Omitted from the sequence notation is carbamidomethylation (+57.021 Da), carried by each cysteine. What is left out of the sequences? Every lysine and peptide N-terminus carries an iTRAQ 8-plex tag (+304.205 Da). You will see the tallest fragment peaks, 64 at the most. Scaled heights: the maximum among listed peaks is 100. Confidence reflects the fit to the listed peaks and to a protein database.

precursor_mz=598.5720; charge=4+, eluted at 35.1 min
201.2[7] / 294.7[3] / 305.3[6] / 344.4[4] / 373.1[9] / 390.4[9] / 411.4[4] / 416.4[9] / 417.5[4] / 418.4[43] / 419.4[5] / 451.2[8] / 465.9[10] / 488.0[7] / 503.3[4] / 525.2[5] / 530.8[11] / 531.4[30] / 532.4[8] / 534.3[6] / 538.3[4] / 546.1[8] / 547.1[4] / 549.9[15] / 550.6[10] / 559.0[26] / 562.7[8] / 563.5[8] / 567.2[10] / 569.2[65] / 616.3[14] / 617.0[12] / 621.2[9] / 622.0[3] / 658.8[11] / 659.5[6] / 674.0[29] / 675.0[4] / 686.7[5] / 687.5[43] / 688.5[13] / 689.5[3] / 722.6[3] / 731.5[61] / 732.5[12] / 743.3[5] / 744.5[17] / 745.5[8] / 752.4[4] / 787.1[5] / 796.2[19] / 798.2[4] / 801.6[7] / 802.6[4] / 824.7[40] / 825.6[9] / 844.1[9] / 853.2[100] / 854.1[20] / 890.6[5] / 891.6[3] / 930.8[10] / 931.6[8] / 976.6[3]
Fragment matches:
| m/z | ion |
|---|---|
| 451.2 | y1 |
| 538.3 | y2 |
| 416.4 | y4²⁺ |
| 559.0 | y7²⁺ |
| 616.3 | y8²⁺ |
| 674.0 | y9²⁺ |
| 796.2 | y11²⁺ |
| 824.7 | y12²⁺ |
| 853.2 | y13²⁺ |
| 569.2 | y13³⁺ |
| 621.2 | y15³⁺ |
| 418.4 | b1 |
| 531.4 | b2 |
| 687.5 | b4 |
| 744.5 | b5 |
| 801.6 | b6 |
| 844.1 | y13-H2O²⁺ |
| 390.4 | a1 |
| 659.5 | a4 |
| 465.9 | y5²⁺ or b7²⁺ |
| 731.5 | b12²⁺ or y10²⁺ |
| 419.4 | b1 M+1 |
| 532.4 | b2 M+1 |
| 688.5 | b4 M+1 |
| 745.5 | b5 M+1 |
| 802.6 | b6 M+1 |
Leading candidate: ILGVGGEDDDGEVHRSK
Est. probability: 99%
Mass error: -2.6 ppm; Bond coverage: 11 of 16; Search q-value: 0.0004; Neutral mass: 2390.259 Da; Order taken from the database: G3-V4, E7-D8, G11-V13, H14-R15

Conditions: Taxonomy: Rattus rattus. Sample details: material: INS-1E insulinoma cells; strain: INS-1E. Digestion: trypsin. Instrument used: LTQ Orbitrap Velos. Fragmentation used: CID. Fragment masses are of low resolution, good to about 0.5 m/z.